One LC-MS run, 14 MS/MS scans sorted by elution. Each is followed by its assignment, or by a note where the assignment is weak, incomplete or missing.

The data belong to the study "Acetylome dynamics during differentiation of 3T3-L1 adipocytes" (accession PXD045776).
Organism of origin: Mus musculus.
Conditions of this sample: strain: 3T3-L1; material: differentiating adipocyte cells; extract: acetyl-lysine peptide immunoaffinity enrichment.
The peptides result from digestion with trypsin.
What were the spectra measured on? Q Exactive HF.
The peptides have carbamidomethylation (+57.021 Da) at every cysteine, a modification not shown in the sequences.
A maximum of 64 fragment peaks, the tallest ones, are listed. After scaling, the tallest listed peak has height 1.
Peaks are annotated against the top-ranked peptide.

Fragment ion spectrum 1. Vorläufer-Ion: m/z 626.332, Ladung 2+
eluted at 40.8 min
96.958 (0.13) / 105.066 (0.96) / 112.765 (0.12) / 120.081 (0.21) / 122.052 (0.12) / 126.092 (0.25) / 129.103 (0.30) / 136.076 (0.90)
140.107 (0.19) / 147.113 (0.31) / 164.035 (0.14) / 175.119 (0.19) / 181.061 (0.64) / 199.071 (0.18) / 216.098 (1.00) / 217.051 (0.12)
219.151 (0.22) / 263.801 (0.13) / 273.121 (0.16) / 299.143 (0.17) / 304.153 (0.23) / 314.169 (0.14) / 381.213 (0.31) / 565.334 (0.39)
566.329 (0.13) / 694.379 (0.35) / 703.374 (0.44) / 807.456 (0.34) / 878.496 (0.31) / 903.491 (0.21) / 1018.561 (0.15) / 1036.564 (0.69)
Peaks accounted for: y1 at 147.113 | y3 at 381.213 | y4 at 565.334 | y5 at 694.379 | y6 at 807.456 | y7 at 878.496 | y9 at 1036.564 | b2 at 216.098 | b3 at 273.121 | y1-18 at 129.103 | y9-18 at 1018.561 | b2-17 at 199.071 | internal EK[Propionyl] at 314.169 | imm(Y) at 136.076
Peptide call: SQGTALEK[Propionyl]YAK
Confidence in the match: 90%
Modified residues: propionylation on K8
Bonds covered: 8 of 10
From protein: Malate dehydrogenase, cytoplasmic (Mdh1, P14152)
Location: 111-121

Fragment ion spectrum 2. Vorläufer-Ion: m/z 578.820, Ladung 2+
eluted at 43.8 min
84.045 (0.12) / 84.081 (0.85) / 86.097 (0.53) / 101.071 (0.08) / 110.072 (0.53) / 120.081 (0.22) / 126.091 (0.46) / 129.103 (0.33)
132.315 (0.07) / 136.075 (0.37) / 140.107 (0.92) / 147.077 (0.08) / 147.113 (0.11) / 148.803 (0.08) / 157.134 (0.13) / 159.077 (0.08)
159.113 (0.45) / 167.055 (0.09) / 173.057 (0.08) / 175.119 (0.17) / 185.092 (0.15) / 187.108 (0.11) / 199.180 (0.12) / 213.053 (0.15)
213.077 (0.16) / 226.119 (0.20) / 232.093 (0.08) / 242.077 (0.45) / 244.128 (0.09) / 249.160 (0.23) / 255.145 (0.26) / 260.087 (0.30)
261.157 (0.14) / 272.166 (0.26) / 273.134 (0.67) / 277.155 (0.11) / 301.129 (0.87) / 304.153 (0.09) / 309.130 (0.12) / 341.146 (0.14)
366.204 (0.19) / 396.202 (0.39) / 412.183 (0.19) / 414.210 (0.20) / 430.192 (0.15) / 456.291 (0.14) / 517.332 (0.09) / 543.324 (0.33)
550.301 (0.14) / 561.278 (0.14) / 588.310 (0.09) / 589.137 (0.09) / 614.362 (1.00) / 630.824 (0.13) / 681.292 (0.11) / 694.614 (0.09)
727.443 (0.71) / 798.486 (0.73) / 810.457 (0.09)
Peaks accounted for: y1 at 175.119 | y3 at 456.291 | y4 at 543.324 | y5 at 614.362 | y6 at 727.443 | y7 at 798.486 | b2 at 173.057 | b3 at 260.087 | b5 at 430.192 | y2-17 at 255.145 | b3-18 at 242.077 | b4-18 at 341.146 | b5-18 at 412.183 | a3 at 232.093 | internal GSV-18 at 226.119 | internal GSV at 244.128 | imm(L/I) at 86.097
Peptide call: DGSVAIASK[Propionyl]PR
Confidence in the match: 90%
Modified residues: propionylation on K9
Bonds covered: 8 of 10
From protein: Succinyl-CoA:3-ketoacid coenzyme A transferase 1, mitochondrial (Oxct1, Q9D0K2)
Location: 177-187

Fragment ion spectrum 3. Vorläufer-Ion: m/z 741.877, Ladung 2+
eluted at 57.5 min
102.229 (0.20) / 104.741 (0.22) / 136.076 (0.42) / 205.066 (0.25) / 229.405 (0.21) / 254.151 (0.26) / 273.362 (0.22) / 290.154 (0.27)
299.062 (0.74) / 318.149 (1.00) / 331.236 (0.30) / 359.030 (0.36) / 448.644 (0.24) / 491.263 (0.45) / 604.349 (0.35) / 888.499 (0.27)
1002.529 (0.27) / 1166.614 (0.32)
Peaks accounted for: y2 at 331.236 | y3 at 491.263 | y4 at 604.349 | y7 at 888.499 | y8 at 1002.529 | b2 at 205.066 | b3 at 318.149 | b3-64 at 254.151 | a3 at 290.154 | imm(Y) at 136.076
Peptide call: M[Oxidation]GLYNGQVLCK[Propionyl]K
Confidence in the match: 85%
Modified residues: oxidation on M1 and propionylation on K11
Bonds covered: 7 of 11
From protein: Trifunctional enzyme subunit alpha, mitochondrial (Hadha, Q8BMS1)
Location: 340-351

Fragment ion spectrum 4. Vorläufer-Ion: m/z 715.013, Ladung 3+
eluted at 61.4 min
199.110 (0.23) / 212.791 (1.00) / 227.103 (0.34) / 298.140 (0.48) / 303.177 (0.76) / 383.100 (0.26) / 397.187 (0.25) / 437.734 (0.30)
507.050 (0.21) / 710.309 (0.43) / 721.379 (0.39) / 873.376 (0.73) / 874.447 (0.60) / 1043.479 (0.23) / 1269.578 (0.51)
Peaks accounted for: y3 at 303.177 | y6 at 710.309 | y7 at 873.376 | y9 at 1043.479 | y11 at 1269.578 | b7 at 874.447 | b7^2+ at 437.734 | internal PE at 227.103 | internal PEA at 298.140
Peptide call: PPVSHWK[Acetyl]PEAVYYEDGAR
Confidence in the match: 90%
Modified residues: acetylation on K7
Bonds covered: 5 of 17
From protein: Isoform 2 of Serine/threonine-protein phosphatase PGAM5, mitochondrial (Pgam5, Q8BX10-2)
Location: 184-201

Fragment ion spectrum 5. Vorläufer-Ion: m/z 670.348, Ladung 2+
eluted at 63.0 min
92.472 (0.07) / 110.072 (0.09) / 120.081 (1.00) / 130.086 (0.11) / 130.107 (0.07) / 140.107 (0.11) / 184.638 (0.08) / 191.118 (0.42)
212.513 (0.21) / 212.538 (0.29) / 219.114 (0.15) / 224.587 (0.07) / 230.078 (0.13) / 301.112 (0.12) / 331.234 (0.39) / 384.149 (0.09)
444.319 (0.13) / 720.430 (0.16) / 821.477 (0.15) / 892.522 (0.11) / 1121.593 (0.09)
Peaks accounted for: y2 at 331.234 | y3 at 444.319 | y5 at 720.430 | y6 at 821.477 | y7 at 892.522 | y9 at 1121.593 | b2 at 219.114 | y1-17 at 130.086 | a2 at 191.118 | internal ND at 230.078 | internal AND at 301.112 | imm(F) at 120.081
Peptide call: FANDATFEIK[Propionyl]K
Confidence in the match: 85%
Runners-up: FANDATFEIKK[Propionyl] (confidence 5%)
Localization is not certain.
Modified residues: propionylation on K10
Bonds covered: 6 of 10
From protein: Pyruvate dehydrogenase E1 component subunit alpha, somatic form, mitochondrial (Pdha1, P35486)
Location: 30-40

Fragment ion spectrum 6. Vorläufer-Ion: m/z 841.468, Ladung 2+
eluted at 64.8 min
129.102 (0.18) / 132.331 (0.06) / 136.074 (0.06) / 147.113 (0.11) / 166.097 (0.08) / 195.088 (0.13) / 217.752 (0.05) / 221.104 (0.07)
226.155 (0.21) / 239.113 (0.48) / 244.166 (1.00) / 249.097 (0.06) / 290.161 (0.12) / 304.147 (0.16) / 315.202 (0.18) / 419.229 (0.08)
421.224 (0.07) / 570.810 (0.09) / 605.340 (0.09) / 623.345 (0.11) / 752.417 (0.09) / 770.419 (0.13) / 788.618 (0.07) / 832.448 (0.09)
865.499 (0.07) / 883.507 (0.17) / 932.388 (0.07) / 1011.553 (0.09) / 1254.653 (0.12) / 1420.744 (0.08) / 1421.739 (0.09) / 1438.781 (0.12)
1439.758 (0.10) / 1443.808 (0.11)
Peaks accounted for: y1 at 147.113 | y2 at 244.166 | y3 at 315.202 | y12 at 1443.808 | b2 at 239.113 | b5 at 623.345 | b6 at 770.419 | b7 at 883.507 | b8 at 1011.553 | b9^2+ at 570.810 | b10 at 1254.653 | b12 at 1438.781 | y1-18 at 129.102 | y2-18 at 226.155 | b2-18 at 221.104 | b4-18 at 421.224 | b5-18 at 605.340 | b6-18 at 752.417 | b7-18 at 865.499 | b12-18 at 1420.744 | b12-17 at 1421.739 | precursor-18^2+ at 832.448 | internal SK[Propionyl]F at 419.229
Peptide call: HTISK[Propionyl]FLQENLAPK
Confidence in the match: 90%
Modified residues: propionylation on K5
Bonds covered: 10 of 13
From protein: Isovaleryl-CoA dehydrogenase, mitochondrial (Ivd, Q9JHI5)
Location: 52-65

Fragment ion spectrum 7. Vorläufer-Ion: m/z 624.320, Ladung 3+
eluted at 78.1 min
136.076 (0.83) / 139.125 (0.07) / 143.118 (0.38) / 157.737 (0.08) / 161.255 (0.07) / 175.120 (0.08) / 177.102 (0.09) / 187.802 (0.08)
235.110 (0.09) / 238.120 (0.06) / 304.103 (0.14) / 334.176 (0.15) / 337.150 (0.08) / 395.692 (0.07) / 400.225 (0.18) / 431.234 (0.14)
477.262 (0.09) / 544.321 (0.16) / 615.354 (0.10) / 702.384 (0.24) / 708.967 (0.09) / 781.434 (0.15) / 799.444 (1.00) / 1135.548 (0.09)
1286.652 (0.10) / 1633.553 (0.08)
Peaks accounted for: y1 at 175.120 | y3 at 431.234 | y4 at 544.321 | y5 at 615.354 | y6 at 702.384 | y7 at 799.444 | y7^2+ at 400.225 | b3 at 334.176 | y7-18 at 781.434 | a2 at 143.118 | internal YA at 235.110 | imm(Y) at 136.076
Peptide call: GIYAYGFEK[Acetyl]PSAIQQR isolated at M+1
Confidence in the match: 90%
Modified residues: acetylation on K9
Bonds covered: 7 of 15

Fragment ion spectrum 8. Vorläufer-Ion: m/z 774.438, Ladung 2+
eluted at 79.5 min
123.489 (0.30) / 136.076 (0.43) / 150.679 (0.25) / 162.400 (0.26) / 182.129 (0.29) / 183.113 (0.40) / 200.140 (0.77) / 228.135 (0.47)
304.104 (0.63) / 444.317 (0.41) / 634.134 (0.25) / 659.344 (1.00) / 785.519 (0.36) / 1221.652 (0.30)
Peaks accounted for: y3 at 444.317 | y6 at 785.519 | y10 at 1221.652 | b2 at 228.135 | a2 at 200.140 | imm(Y) at 136.076
Peptide call: QVVDSAYEVIK[Propionyl]LK
Confidence in the match: 35%
Runners-up: QVVDSAYEVIKLK[Propionyl] (confidence 5%)
Localization is not certain.

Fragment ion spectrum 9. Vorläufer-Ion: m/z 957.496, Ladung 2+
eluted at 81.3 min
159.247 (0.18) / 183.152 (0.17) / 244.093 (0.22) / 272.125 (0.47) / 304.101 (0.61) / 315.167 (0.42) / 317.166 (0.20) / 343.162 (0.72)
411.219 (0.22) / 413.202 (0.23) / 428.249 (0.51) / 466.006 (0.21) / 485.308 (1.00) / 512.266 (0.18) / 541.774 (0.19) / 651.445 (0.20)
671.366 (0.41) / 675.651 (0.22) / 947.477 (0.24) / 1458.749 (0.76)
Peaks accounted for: y4 at 485.308 | y6 at 671.366 | y8 at 947.477 | y13 at 1458.749 | b3 at 272.125 | b4 at 343.162 | a4 at 315.167 | internal GDA at 244.093 | internal PSVE at 413.202
Peptide call: VGDAIPSVEVFEGEPGK[Propionyl]K
Confidence in the match: 30%
Runners-up: VGDAIPSVEVFEGEPGKK[Propionyl] (confidence 5%)
Localization is not certain.

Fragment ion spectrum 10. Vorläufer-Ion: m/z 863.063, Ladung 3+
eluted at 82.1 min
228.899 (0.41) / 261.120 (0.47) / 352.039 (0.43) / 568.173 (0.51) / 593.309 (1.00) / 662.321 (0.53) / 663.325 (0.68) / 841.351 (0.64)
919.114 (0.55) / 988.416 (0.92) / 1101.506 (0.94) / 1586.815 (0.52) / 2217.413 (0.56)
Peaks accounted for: y4 at 593.309 | b7 at 841.351 | b8 at 988.416 | b9 at 1101.506
Peptide call: HVTEDCVFIYCQVGDK[Acetyl]PYWK isolated at M+1
Confidence in the match: 50%
Runners-up: HVTEDCVFIYCQ[Deamidated]VGDK[Acetyl]PYWK (confidence 5%)
The extra dalton could be deamidation or an isotope peak.

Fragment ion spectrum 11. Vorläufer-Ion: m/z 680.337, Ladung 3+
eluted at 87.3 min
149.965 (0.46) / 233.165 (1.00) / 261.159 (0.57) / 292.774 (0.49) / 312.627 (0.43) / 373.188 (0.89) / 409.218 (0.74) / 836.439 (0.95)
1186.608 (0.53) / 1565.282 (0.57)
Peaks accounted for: none
Peptide call: no reliable match

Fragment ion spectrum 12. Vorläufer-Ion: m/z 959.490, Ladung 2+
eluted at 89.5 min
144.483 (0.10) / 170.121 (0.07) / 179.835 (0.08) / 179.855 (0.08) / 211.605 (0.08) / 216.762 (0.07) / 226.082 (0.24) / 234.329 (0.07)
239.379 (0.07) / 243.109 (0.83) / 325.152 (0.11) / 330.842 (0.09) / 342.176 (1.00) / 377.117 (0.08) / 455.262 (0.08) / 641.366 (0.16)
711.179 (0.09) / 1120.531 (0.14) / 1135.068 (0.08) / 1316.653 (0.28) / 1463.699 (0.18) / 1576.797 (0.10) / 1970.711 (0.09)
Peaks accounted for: y4 at 641.366 | y8 at 1120.531 | y10 at 1316.653 | y12 at 1576.797 | b2 at 243.109 | b3 at 342.176 | b4 at 455.262 | b2-17 at 226.082 | b3-17 at 325.152
Peptide call: NQVIFPVSYNDK[Propionyl]FYK
Confidence in the match: 40%

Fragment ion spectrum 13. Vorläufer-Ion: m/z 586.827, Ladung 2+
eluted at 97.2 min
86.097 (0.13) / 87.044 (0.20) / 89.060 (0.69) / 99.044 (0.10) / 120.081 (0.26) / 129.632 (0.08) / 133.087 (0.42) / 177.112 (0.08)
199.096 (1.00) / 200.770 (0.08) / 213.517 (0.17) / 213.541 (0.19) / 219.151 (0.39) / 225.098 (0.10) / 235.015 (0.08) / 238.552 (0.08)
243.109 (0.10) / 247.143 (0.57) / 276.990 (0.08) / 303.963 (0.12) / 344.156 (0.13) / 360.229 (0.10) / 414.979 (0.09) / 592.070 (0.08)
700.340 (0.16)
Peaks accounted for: y2 at 243.109 | y3 at 344.156 | y6 at 700.340 | b2 at 247.143 | b3 at 360.229 | y2-18 at 225.098 | a2 at 219.151 | imm(L/I) at 86.097 | imm(F) at 120.081
Peptide call: VFLIWAVTHS
Confidence in the match: 99%
Modified residues: none
Bonds covered: 5 of 9
From protein: Very-long-chain (3R)-3-hydroxyacyl-CoA dehydratase 2 (Hacd2, Q9D3B1)
Location: 115-124

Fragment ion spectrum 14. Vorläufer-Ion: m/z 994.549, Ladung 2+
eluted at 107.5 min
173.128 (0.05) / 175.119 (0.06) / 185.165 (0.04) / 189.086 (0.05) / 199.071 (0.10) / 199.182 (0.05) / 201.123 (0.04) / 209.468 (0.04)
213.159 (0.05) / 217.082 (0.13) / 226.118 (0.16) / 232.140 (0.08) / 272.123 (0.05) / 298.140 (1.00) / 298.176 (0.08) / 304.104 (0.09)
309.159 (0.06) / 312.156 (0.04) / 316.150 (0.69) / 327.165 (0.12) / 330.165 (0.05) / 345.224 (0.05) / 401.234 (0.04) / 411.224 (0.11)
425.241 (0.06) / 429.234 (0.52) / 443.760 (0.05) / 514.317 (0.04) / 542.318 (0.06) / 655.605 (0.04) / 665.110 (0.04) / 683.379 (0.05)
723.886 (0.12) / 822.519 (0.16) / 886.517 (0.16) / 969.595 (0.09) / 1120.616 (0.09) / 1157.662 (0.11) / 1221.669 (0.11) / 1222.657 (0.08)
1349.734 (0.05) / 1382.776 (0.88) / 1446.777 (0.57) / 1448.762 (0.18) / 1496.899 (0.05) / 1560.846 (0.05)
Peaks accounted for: y1 at 175.119 | y2 at 232.140 | y3 at 345.224 | y7 at 886.517 | y9 at 1120.616 | y10 at 1221.669 | y11 at 1349.734 | y12 at 1446.777 | y12^2+ at 723.886 | b2 at 217.082 | b3 at 316.150 | b4 at 429.234 | b5 at 542.318 | y7-64 at 822.519 | y10-64 at 1157.662 | y12-64 at 1382.776 | b2-18 at 199.071 | b3-18 at 298.140 | b4-18 at 411.224 | a2 at 189.086 | internal TV-28 at 173.128 | internal VL-28 at 185.165 | internal TV at 201.123 | internal VL at 213.159 | internal PQ at 226.118 | internal PQT at 327.165
Peptide call: DTVLLPQTSFPM[Oxidation]K[Propionyl]LLGR
Confidence in the match: 85%
Modified residues: oxidation on M12 and propionylation on K13
Bonds covered: 11 of 16
From protein: Isoleucine--tRNA ligase, mitochondrial (Iars2, Q8BIJ6)
Location: 62-78